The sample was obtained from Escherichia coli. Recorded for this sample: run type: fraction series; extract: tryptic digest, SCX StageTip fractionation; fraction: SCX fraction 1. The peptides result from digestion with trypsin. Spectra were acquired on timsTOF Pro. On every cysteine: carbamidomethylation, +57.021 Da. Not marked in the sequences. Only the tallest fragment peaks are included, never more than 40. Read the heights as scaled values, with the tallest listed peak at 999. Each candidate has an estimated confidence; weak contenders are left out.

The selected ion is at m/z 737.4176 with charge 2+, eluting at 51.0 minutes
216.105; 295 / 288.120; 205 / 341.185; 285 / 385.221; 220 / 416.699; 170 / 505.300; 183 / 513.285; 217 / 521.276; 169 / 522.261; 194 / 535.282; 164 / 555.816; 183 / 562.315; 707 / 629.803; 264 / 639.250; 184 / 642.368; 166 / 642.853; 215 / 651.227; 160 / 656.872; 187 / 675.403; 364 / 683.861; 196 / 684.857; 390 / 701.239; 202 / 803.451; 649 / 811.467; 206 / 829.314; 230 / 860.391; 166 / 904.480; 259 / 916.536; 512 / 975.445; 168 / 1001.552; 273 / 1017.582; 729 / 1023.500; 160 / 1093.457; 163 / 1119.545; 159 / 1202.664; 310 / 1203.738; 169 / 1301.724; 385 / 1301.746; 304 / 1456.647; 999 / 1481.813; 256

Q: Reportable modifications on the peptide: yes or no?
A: No modifications to list.

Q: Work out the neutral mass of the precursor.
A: 1472.821 Da, calculated as (m/z − 1.00728) × 2.

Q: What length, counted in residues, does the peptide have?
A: Residue count: 15.

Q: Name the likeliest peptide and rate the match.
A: TAVGQTIQIGSGITK
Confidence in the match: high

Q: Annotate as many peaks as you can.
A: 505.300 is y5, 562.315 is y6, 675.403 is y7, 803.451 is y8, 916.536 is y9, 1017.582 is y10, 1202.664 is y12, 1301.746 is y13, 642.368 is y13-H2O++, 642.853 is y13-NH3++